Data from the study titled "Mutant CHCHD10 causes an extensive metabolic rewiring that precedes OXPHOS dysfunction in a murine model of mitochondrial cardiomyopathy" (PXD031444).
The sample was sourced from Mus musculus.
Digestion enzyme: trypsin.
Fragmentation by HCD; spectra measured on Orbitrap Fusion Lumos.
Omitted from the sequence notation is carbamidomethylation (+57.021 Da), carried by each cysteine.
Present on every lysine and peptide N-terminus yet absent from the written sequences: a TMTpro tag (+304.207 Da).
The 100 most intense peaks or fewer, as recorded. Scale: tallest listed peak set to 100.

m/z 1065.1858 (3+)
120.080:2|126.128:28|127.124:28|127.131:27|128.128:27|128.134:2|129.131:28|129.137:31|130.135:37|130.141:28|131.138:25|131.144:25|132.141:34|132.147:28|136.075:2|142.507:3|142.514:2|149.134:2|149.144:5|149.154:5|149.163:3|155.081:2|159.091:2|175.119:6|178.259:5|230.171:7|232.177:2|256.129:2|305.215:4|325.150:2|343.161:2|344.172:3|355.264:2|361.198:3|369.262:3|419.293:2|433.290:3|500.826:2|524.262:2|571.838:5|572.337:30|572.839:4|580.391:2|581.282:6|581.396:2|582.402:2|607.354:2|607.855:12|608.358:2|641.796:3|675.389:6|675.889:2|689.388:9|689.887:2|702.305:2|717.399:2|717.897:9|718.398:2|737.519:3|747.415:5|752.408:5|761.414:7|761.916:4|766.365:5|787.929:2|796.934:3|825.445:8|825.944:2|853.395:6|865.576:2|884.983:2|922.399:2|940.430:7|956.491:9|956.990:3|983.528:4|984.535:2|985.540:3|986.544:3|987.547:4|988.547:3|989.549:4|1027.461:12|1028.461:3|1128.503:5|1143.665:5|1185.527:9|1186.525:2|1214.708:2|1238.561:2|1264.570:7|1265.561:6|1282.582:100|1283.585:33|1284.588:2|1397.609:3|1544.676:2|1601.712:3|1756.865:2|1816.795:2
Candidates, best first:
- KQYDAYGSAGFDPGTSSSGQGYWR [0.99]
Modifications: only the fixed ones
Chemical formula: C130[13C]14H207N33[15N]4O45
Mass error: -1.3 ppm
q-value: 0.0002
Source protein: DnaJ homolog subfamily A member 3, mitochondrial (Dnaja3, Q99M87)
Species: Mus musculus
Order not shown by the fragments: Y3-D4, G19-Q20
Interpreted peaks:
y12: 1282.582
reporter ion: 130.135
reporter ion: 132.141
y12 isotope: 1283.585
reporter ion: 129.137
b4++: 572.337
reporter ion: 126.128
reporter ion: 129.131
reporter ion: 127.124
reporter ion: 130.141
reporter ion: 132.147
reporter ion: 127.131
reporter ion: 128.128
reporter ion: 131.144
reporter ion: 131.138
b5++: 607.855
y9: 1027.461
b7++: 717.897
b12++: 956.491
b6++: 689.388
y11: 1185.527
b10++: 825.445
y12-H2O: 1264.570
y8: 940.430
b8++: 761.414
y1: 175.119
y7: 853.395
y4: 581.282
b4: 1143.665
y6: 766.365
b8-H2O++: 752.408
y10: 1128.503
b4++ isotope: 572.839
b8++ isotope: 761.916
tag ion: 305.215
b1: 737.519
y2: 361.198
b12++ isotope: 956.990
y13: 1397.609
b2++: 433.290
y15: 1601.712
b9++: 796.934
b1++: 369.262
y2-NH3: 344.172
y12++: 641.796
y9 isotope: 1028.461
immonium W: 159.091
b9-H2O++: 787.929
b2: 865.576
reporter ion: 128.134
b5++ isotope: 608.358
y11 isotope: 1186.525
internal PG: 155.081
b5: 1214.708
immonium F: 120.080
y18: 1816.795
y14: 1544.676
b7++ isotope: 718.398
y12 2nd isotope: 1284.588
b6++ isotope: 689.887
b10++ isotope: 825.944
y3: 524.262
internal PGT: 256.129
internal PGTS: 343.161
immonium Y: 136.075